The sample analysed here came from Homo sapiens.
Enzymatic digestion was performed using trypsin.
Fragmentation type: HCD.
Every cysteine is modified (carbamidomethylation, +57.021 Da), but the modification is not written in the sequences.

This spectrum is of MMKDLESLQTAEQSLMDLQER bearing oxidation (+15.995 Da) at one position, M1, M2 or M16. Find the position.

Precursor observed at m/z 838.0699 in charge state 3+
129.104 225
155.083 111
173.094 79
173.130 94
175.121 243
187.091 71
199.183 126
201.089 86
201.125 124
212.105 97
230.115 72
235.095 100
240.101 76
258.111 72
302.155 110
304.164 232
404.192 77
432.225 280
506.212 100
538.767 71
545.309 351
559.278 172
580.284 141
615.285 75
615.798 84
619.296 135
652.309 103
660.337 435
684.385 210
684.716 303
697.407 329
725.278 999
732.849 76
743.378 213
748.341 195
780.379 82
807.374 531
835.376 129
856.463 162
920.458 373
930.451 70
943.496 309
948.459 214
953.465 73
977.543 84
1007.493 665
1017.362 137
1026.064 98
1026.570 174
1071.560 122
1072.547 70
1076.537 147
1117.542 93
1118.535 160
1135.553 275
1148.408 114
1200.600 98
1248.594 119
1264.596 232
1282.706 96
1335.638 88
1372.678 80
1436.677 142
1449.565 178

The site that agrees with y6 at 807.374, y7 at 920.458 and y8 at 1007.493 is M16 and not M2. With the modification on M16 there is a fit to y6 at 807.374, y7 at 920.458 and y8 at 1007.493; with it on M1 there is not. The peptide is MMKDLESLQTAEQSLM[Oxidation]DLQER; the site is M16.

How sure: firm, 99%
Annotated peaks:
| m/z | ion |
|---|---|
| 175.121 | y1 |
| 304.164 | y2 |
| 432.225 | y3 |
| 545.309 | y4 |
| 660.337 | y5 |
| 807.374 | y6 |
| 404.192 | y6²⁺ |
| 920.458 | y7 |
| 1007.493 | y8 |
| 1135.553 | y9 |
| 1264.596 | y10 |
| 1335.638 | y11 |
| 1436.677 | y12 |
| 506.212 | b4 |
| 619.296 | b5 |
| 748.341 | b6 |
| 835.376 | b7 |
| 948.459 | b8 |
| 538.767 | b9²⁺ |
| 1248.594 | b11 |
| 743.378 | y6-CH4SO |
| 856.463 | y7-CH4SO |
| 943.496 | y8-CH4SO |
| 1071.560 | y9-CH4SO |
| 1117.542 | y9-H2O |
| 1118.535 | y9-NH3 |
| 559.278 | y9-H2O²⁺ |
| 1200.600 | y10-CH4SO |
| 1372.678 | y12-CH4SO |
| 187.091 | b3-H2O²⁺ |
| 930.451 | b8-H2O |
| 580.284 | b10-H2O²⁺ |
| 615.798 | b11-H2O²⁺ |
| 235.095 | a2 |
| 155.083 | int TA-H2O |
| 173.094 | int TA |
| 173.130 | int SL-CO |
| 201.089 | int AE |
| 201.125 | int SL |
| 212.105 | int QT-H2O |
| 230.115 | int QT |
| 240.101 | int EQ-H2O |
| 258.111 | int EQ |